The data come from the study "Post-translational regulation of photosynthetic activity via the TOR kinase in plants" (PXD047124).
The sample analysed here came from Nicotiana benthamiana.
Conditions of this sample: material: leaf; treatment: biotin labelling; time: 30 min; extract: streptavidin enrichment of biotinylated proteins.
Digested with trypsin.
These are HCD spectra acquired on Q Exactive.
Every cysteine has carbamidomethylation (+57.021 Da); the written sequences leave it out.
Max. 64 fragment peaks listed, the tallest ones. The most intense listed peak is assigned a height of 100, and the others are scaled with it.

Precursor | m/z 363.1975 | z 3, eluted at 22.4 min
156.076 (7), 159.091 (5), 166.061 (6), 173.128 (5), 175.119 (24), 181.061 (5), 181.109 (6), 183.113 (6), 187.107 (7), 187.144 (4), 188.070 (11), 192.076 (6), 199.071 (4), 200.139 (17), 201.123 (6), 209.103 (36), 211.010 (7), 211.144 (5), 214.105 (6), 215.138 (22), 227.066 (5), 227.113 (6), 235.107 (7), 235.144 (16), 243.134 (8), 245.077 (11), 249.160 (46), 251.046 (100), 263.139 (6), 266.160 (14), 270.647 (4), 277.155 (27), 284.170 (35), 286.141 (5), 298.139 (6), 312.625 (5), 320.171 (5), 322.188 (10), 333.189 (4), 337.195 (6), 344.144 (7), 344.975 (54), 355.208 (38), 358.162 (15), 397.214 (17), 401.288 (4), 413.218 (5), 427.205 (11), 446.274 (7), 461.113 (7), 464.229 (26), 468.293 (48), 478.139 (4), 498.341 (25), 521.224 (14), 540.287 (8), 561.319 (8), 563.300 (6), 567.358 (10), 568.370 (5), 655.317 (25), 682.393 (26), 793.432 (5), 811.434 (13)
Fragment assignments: 284.170 y2 +HK | 355.208 y3 +A | 468.293 y4 +L | 567.358 y5 +V | 682.393 y6 +D | 811.434 y7 +E | 277.155 b2 +YL | 521.224 b4 +ED | 266.160 y2-H2O | 333.189 y6-NH3++ | 793.432 y7-H2O | 397.214 y7-H2O++ | 249.160 a2 | 322.188 int(LAH) | 344.144 int(EDV) | 358.162 int(LED)
Interpretation: YLEDVLAHK (about even); else YLEDVIAHK (about even)
Measured neutral mass: 1086.571 Da